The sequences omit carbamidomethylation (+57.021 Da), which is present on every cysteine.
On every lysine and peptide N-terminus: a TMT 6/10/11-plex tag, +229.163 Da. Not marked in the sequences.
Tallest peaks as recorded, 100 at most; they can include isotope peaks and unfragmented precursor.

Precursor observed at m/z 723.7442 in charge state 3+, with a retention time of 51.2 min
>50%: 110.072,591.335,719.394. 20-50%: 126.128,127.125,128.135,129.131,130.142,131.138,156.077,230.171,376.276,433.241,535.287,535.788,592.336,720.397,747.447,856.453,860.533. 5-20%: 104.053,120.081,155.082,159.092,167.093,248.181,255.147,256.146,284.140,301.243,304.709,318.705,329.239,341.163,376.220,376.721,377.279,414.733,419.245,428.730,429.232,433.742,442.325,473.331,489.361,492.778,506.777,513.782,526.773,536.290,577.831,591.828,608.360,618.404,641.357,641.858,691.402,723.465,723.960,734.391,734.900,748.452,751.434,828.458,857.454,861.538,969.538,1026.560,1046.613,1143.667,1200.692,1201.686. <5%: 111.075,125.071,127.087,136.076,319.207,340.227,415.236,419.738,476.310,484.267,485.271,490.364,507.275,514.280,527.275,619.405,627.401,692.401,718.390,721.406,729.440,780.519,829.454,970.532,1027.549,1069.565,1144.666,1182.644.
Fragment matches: y1 +K 376.276, y2 +L 489.361, y3 +E 618.404, y4 +E 747.447, y5 +L 860.533, y6 +W 1046.613, y7 +P 1143.667, y8 +G 1200.692, b1 +V 329.239, b2 +F 476.310, b3 +D 591.335, b4 +Q 719.394, b5 +H 856.453, b5^2+ 428.730, b6 +L 969.538, b7 +G 1026.560, b7^2+ 513.782, y4-H2O 729.440, a1 301.243, a4 691.402, a5 828.458, internal GP-CO 127.087, internal GP 155.082, internal PW-CO 256.146, internal PW 284.140, internal GPW 341.163, H immonium 110.072, F immonium 120.081, W immonium 159.092, whole tag 230.171, reporter 126.128, reporter 127.125, reporter 128.135, reporter 129.131, reporter 130.142, reporter 131.138, H immonium isotope 111.075, y1 isotope 377.279, b5^2+ isotope 429.232, y2 isotope 490.364, b7^2+ isotope 514.280, b3 isotope 592.336, y3 isotope 619.405, a4 isotope 692.401, b4 isotope 720.397, b4 2nd isotope 721.406, y4 isotope 748.452, b5 isotope 857.454, y5 isotope 861.538, b6 isotope 970.532, y7 isotope 1144.666, y8 isotope 1201.686
ID: VFDQHLGPWLEELK (prob. 0.99)
Mass error: +3.3 ppm | Bond coverage: 13 of 13 | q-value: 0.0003 | Protein match: 3 beta-hydroxysteroid dehydrogenase type 7 (HSD3B7, Q9H2F3) | Neutral mass: 2168.211 Da

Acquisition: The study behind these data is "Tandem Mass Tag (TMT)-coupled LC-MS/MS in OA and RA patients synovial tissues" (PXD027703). Taxon: Homo sapiens. Sample conditions: run type: fraction series; material: synovial tissue; mixed groups: rheumatoid arthritis pools and osteoarthritis pools; extract: high pH reversed-phase peptide fraction. The digest was prepared with trypsin. Setup: Q Exactive, HCD.